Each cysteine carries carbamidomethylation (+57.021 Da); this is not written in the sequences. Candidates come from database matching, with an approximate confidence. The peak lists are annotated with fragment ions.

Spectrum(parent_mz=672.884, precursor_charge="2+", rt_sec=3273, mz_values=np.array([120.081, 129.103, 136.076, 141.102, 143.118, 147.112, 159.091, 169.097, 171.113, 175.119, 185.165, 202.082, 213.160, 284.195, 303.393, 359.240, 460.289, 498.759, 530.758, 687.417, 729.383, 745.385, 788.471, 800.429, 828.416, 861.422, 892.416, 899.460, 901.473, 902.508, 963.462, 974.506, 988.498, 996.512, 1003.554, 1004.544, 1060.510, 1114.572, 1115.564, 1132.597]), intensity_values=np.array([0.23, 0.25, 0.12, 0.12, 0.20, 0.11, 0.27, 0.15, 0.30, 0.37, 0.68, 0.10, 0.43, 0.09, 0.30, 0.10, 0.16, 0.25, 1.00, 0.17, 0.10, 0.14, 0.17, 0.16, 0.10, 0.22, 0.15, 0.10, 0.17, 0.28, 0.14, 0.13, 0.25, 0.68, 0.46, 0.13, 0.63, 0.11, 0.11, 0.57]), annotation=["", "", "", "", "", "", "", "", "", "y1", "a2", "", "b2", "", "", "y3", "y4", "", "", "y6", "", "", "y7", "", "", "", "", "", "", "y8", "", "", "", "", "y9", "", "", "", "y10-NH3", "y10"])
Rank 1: VLETNTNLTALR, probable, 90%
PTMs: none; Explained intensity: 34%; From protein: Tropomodulin-1 (TMOD1, A0A2B4RSN8); Organism: Stylophora pistillata; Order not fixed by the main ion series: V1-L2, N7-L8, A10-L11

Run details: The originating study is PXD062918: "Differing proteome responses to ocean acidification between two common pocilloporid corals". Sample organism: Stylophora pistillata. Sample details: material: whole body tissue; treatment: seawater pCO2 ~480 ppm (control); time: 62 days; medium: seawater at 28 C; method: Q Exactive HF, label-free. The proteins had been digested by trypsin. Fragment ions were generated by HCD.